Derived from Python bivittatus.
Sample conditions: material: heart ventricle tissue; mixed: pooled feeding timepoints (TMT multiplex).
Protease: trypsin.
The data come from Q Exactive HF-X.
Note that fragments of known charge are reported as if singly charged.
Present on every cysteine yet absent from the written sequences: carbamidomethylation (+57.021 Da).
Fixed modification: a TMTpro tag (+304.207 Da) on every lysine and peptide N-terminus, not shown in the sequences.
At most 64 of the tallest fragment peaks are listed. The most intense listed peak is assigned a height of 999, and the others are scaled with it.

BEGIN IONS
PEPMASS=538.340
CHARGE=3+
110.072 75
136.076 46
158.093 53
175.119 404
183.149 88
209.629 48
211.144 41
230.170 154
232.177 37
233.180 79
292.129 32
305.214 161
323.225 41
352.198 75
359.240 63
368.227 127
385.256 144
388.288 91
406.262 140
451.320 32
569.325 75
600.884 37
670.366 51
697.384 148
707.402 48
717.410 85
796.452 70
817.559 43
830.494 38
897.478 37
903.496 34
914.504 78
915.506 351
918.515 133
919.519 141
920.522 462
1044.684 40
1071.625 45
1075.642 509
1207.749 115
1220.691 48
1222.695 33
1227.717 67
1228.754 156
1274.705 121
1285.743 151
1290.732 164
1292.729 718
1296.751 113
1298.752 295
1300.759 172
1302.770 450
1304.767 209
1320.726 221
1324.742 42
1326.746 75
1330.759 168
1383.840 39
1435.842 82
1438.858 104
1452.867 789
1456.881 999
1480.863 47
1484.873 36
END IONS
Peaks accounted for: 175.119 is y(1); 385.256 is y(3); 817.559 is y(4); 1044.684 is y(6); 1207.749 is y(7); 406.262 is b(1); 569.325 is b(2); 697.384 is b(3); 796.452 is b(4); 1228.754 is b(5); 158.093 is y(1)-NH3; 368.227 is y(3)-NH3; 136.076 is Imm-Y; 305.214 is whole tag
Candidate: TYQVKPIR (prob. 99%)
Mods: only the fixed ones
Chemical formula: C62[13C]14H127N15[15N]4O18
Matched intensity: 18%
Backbone bonds with an ion: 6 of 7
Taxon: Python bivittatus
Observed mass: 1611.998 Da
Stretches of unproven order: P6-I7